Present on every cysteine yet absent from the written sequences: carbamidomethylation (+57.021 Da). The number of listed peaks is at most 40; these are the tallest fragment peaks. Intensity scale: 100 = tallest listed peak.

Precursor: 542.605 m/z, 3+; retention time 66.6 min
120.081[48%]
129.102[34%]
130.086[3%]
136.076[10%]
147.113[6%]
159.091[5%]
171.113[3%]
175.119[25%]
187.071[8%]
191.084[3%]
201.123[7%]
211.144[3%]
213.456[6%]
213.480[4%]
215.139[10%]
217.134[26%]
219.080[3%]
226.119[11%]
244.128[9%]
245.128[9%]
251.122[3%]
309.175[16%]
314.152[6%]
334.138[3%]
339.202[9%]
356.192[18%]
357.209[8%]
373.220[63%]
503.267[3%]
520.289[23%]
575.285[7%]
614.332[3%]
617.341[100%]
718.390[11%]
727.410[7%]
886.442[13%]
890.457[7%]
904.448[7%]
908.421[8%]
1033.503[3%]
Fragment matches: 175.119 is y1 +R | 373.220 is y3 +PT | 520.289 is y4 +F | 617.341 is y5 +P | 309.175 is y5(2+) | 718.390 is y6 +T | 904.448 is y8 +GE | 244.128 is b2 +DK | 357.209 is b3 +L | 575.285 is b5 +SM | 908.421 is b8 +FGE | 356.192 is y3-NH3 | 503.267 is y4-NH3 | 886.442 is y8-H2O | 1033.503 is y9-H2O | 226.119 is b2-H2O | 339.202 is b3-H2O | 187.071 is GE internal | 191.084 is SM-CO internal | 201.123 is LS internal | 217.134 is PF-CO internal | 219.080 is SM internal | 245.128 is PF internal | 334.138 is FGE internal | 120.081 is immonium F
Best candidate: DKLSMFGETPFPTR
Conf.: 0.99
Formula: C73H112N18O22S; Calculated monoisotopic mass: 1624.7919 Da; Matched intensity: 80%; Backbone bonds with an ion: 9 of 13; Organism: Dreissena polymorpha; Observed mass: 1624.793 Da

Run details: Derived from Dreissena polymorpha. Proteins were subjected to digestion with trypsin. Note that the instrument was Q Exactive.